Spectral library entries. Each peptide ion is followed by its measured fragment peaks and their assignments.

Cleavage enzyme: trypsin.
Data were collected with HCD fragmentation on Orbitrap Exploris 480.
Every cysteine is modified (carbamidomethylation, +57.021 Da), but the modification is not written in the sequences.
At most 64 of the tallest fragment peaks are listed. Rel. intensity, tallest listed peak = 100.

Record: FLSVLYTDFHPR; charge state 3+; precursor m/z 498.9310
#1 101.071 / 10
#2 102.055 / 10
#3 104.053 / 28
#4 110.071 / 18 [imm(H)]
#5 120.081 / 100 [imm(F)]
#6 129.102 / 51
#7 130.086 / 15
#8 131.081 / 21
#9 136.076 / 47 [imm(Y)]
#10 147.113 / 30
#11 157.133 / 12
#12 159.077 / 11
#13 159.112 / 19
#14 171.113 / 7
#15 175.119 / 13 [y1]
#16 183.149 / 13
#17 185.129 / 11
#18 185.164 / 18
#19 186.088 / 8
#20 186.122 / 7
#21 187.108 / 19
#22 197.128 / 7
#23 199.180 / 11
#24 200.102 / 7
#25 201.123 / 17
#26 204.134 / 10
#27 211.144 / 13
#28 213.160 / 12
#29 214.117 / 7
#30 215.139 / 7
#31 228.133 / 8
#32 229.117 / 9
#33 233.164 / 37 [a2]
#34 248.161 / 7
#35 249.160 / 11
#36 261.160 / 11 [b2]
#37 272.171 / 11 [y2]
#38 282.182 / 9 [LSV-H2O internal]
#39 283.144 / 11
#40 286.140 / 7
#41 294.182 / 7
#42 300.192 / 7 [LSV internal]
#43 301.114 / 7
#44 385.207 / 8
#45 400.179 / 18
#46 454.230 / 11
#47 468.219 / 7 [y7++]
#48 471.252 / 10
#49 481.234 / 8
#50 524.763 / 7 [y8++]
#51 556.306 / 7
#52 607.382 / 11
#53 611.350 / 12
#54 650.353 / 7
#55 667.891 / 9
#56 671.323 / 10 [y5]
#57 687.405 / 9
#58 738.422 / 17
#59 772.373 / 25 [y6]
#60 796.429 / 8
#61 797.421 / 8
#62 883.438 / 8
#63 935.435 / 26 [y7]
#64 1048.518 / 13 [y8]
Estimated confidence: 99%

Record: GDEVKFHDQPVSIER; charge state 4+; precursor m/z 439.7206
#1 101.071 / 14 [imm(Q)]
#2 102.055 / 10 [imm(E)]
#3 104.053 / 5
#4 110.071 / 7 [imm(H)]
#5 116.070 / 5
#6 120.081 / 15 [imm(F)]
#7 127.050 / 11
#8 129.066 / 3
#9 129.102 / 35
#10 130.086 / 16
#11 136.076 / 13
#12 145.061 / 6 [a2]
#13 147.113 / 30
#14 157.097 / 22
#15 169.133 / 11
#16 173.055 / 15 [b2]
#17 173.128 / 14
#18 175.119 / 23 [y1]
#19 183.113 / 3
#20 185.092 / 17
#21 199.180 / 5
#22 201.123 / 9
#23 215.140 / 3
#24 244.163 / 4
#25 250.119 / 4
#26 260.196 / 8
#27 269.124 / 5
#28 273.119 / 4
#29 281.124 / 4
#30 287.134 / 5 [y2-NH3]
#31 299.135 / 7
#32 302.098 / 12 [b3]
#33 304.162 / 21 [y2]
#34 347.228 / 10
#35 370.173 / 8
#36 401.162 / 4 [b4]
#37 408.872 / 6
#38 417.247 / 14 [y3]
#39 431.227 / 7
#40 431.719 / 7
#41 464.711 / 13 [b8++]
#42 473.224 / 16
#43 486.267 / 4 [y4-H2O]
#44 504.277 / 92 [y4]
#45 510.294 / 9
#46 514.743 / 11
#47 519.731 / 4 [b9-H2O++]
#48 520.225 / 7 [b9-NH3++]
#49 528.740 / 52 [b9++]
#50 577.266 / 8 [b10++]
#51 581.330 / 11
#52 601.378 / 4
#53 603.790 / 4
#54 620.266 / 5
#55 652.333 / 5
#56 656.315 / 8
#57 695.371 / 39
#58 755.378 / 4
#59 764.391 / 8
#60 765.384 / 5
#61 782.403 / 100
#62 792.384 / 6
#63 793.372 / 3
#64 928.415 / 9 [b8]
Estimated confidence: 99%

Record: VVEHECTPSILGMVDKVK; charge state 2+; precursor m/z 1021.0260
#1 110.071 / 38 [imm(H)]
#2 113.449 / 30
#3 113.505 / 48
#4 113.560 / 26
#5 129.102 / 51 [y1-H2O]
#6 171.149 / 15 [a2]
#7 199.144 / 14 [b2]
#8 226.118 / 11
#9 244.129 / 23 [DK internal]
#10 246.180 / 13 [y2]
#11 267.108 / 33 [EH internal]
#12 343.197 / 11 [VDK internal]
#13 374.275 / 43 [y3]
#14 396.150 / 11 [EHE internal]
#15 437.250 / 24 [a4]
#16 465.244 / 51 [b4]
#17 489.302 / 30 [y4]
#18 566.296 / 12 [a5]
#19 588.370 / 19 [y5]
#20 594.287 / 70 [b5]
#21 661.822 / 16 [b12++]
#22 726.321 / 9 [a6]
#23 754.317 / 40 [b6]
#24 764.355 / 15
#25 776.433 / 40 [y7]
#26 827.367 / 9 [a7]
#27 837.353 / 26 [b7-H2O]
#28 848.919 / 11 [y15-NH3++]
#29 855.364 / 66 [b7]
#30 857.436 / 82 [y15++]
#31 889.518 / 29 [y8]
#32 912.954 / 17 [y16-H2O++]
#33 913.453 / 22 [y16-H2O++ isotope]
#34 921.957 / 52 [y16++]
#35 922.457 / 68 [y16++ isotope]
#36 933.979 / 9
#37 938.963 / 9 [b17-H2O++]
#38 939.468 / 13 [b17-NH3++]
#39 947.973 / 58 [b17++]
#40 956.979 / 10
#41 957.481 / 17
#42 971.494 / 11 [y17++]
#43 971.993 / 16 [y17++ isotope]
#44 999.013 / 9
#45 999.507 / 13
#46 1003.497 / 11
#47 1012.022 / 47 [prec-H2O++]
#48 1012.520 / 78 [prec-NH3++]
#49 1013.498 / 13
#50 1039.451 / 10 [b9]
#51 1040.601 / 10
#52 1134.525 / 13 [b10-H2O]
#53 1152.533 / 21 [b10]
#54 1186.685 / 100 [y11]
#55 1265.618 / 29 [b11]
#56 1287.734 / 32 [y12]
#57 1322.639 / 15 [b12]
#58 1430.697 / 13
#59 1447.763 / 56 [y13]
#60 1453.680 / 19 [b13]
#61 1552.750 / 19 [b14]
#62 1576.806 / 42 [y14]
#63 1667.785 / 24 [b15]
#64 1669.754 / 10
Estimated confidence: 99%